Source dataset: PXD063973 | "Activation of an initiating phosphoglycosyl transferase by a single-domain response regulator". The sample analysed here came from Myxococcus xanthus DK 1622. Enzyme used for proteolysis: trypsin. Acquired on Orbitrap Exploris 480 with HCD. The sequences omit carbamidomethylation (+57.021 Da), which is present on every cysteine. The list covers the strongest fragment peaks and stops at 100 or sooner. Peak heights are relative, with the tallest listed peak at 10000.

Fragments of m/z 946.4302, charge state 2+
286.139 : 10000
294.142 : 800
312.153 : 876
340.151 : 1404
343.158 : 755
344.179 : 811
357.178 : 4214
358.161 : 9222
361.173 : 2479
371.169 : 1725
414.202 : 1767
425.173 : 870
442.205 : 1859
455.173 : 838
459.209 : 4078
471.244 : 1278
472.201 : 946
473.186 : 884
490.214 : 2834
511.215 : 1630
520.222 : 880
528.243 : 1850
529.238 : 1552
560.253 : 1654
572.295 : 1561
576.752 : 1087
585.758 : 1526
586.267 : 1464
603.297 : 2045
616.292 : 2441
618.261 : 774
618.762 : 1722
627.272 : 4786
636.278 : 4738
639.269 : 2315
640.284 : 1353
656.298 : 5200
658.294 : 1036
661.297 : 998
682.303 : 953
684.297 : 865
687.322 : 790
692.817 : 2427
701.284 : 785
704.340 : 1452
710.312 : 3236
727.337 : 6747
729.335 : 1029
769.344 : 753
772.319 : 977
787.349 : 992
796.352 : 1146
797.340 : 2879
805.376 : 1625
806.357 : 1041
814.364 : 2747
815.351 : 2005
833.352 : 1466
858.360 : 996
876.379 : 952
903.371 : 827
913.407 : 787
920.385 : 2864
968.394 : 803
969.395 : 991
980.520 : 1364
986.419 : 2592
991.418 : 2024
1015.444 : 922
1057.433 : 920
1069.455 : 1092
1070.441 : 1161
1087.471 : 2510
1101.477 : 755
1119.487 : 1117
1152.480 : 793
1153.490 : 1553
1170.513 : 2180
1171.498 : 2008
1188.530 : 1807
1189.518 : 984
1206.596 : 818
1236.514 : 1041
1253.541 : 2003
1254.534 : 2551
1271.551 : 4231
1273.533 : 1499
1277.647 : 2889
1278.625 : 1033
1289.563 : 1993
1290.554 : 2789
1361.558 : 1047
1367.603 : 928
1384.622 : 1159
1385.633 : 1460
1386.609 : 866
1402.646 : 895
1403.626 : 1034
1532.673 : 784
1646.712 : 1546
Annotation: [(286.139, "b3"), (340.151, "internal LED-H2O"), (343.158, "y3-H2O"), (357.178, "b4"), (358.161, "internal LED"), (361.173, "y3"), (371.169, "internal AGNQ"), (414.202, "b5"), (459.209, "internal TLED"), (471.244, "internal LEDL"), (472.201, "y4-H2O"), (473.186, "y4-NH3"), (490.214, "y4"), (511.215, "b6-NH3"), (528.243, "b6"), (586.267, "y5-NH3"), (603.297, "y5"), (639.269, "b7-NH3"), (656.298, "b7"), (687.322, "y6-NH3"), (704.340, "y6"), (710.312, "b8-NH3"), (727.337, "b8"), (796.352, "b9-H2O"), (797.340, "b9-NH3"), (814.364, "b9"), (969.395, "b11-NH3"), (986.419, "b11"), (1069.455, "b12-H2O"), (1070.441, "b12-NH3"), (1087.471, "b12"), (1170.513, "b13-H2O"), (1171.498, "b13-NH3"), (1271.551, "b14-H2O"), (1289.563, "b14"), (1384.622, "b15-H2O"), (1385.633, "b15-NH3"), (1402.646, "b15"), (1646.712, "b17")]
Interpretation: DVAAGNQASGDTTTLEDLN - 99%
Modified residues: none; Elemental formula: C75H122N22O35; Calculated monoisotopic mass: 1890.8443 Da; Precursor mass error: +0.8 ppm; Explained intensity: 54%; Cleavages seen: 14 of 18; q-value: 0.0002; Measured neutral mass: 1890.846 Da; Residues whose order the peaks leave open: D1-A3, G10-D11, L18-N19